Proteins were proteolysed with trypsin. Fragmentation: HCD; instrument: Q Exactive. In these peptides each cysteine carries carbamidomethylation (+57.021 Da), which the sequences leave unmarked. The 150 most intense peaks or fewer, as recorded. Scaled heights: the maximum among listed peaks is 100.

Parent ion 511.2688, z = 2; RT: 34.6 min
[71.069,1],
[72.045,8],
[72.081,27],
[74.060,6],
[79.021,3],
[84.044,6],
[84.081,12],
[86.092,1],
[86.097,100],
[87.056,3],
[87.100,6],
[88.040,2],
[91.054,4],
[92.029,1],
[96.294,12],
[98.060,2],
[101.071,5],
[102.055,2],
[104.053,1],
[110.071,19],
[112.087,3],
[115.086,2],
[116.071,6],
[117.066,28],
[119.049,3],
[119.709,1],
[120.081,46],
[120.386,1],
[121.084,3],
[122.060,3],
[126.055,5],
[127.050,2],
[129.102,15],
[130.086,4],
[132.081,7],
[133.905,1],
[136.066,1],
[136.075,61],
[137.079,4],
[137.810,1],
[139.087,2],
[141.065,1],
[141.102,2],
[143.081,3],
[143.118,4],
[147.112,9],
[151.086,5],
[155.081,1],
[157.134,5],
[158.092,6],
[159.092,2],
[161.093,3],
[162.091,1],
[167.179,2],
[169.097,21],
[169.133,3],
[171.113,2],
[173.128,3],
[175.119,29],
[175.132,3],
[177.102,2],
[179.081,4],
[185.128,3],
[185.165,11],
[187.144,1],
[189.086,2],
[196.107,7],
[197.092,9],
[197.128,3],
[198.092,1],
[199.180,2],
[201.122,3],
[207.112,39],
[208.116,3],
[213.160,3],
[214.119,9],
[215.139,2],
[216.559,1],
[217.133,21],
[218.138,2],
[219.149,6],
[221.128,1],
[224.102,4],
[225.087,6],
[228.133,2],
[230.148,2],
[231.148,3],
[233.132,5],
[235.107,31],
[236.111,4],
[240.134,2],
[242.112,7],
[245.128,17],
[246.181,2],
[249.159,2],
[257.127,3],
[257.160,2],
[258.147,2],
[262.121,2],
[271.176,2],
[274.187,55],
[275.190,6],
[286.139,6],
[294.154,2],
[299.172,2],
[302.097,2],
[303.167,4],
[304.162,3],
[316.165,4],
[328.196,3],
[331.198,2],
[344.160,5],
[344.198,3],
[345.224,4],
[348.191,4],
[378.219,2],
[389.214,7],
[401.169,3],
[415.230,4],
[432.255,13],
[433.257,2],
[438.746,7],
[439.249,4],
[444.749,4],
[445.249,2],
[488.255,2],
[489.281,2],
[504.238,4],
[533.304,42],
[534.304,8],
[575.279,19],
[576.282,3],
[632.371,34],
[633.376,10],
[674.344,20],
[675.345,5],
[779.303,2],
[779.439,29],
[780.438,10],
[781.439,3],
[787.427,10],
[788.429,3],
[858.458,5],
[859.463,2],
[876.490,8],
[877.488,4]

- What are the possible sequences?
  YAIVAN[+0.9840]DVR (near certain, 99%)

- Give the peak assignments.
  72.081	Imm-V
86.097	Imm-L/I
87.100	Imm-L/I M+1
88.040	Imm-D
112.087	Imm-R-NH3
136.075	Imm-Y
137.079	Imm-Y M+1
143.118	internal VA-CO
157.134	internal AI-CO
158.092	y1-NH3
171.113	internal VA
175.119	y1
185.128	internal AI
185.165	internal IV-CO
207.112	a2
208.116	a2 M+1
213.160	internal IV
235.107	b2
236.111	b2 M+1
257.160	y2-NH3
274.187	y2
275.190	y2 M+1
286.139	internal VAN[+0.9840]
302.097	internal AN[+0.9840]D
348.191	b3
389.214	y3
504.238	y4
575.279	y5
576.282	y5 M+1
674.344	y6
675.345	y6 M+1
787.427	y7
788.429	y7 M+1
858.458	y8
859.463	y8 M+1

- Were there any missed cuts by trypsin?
  None present.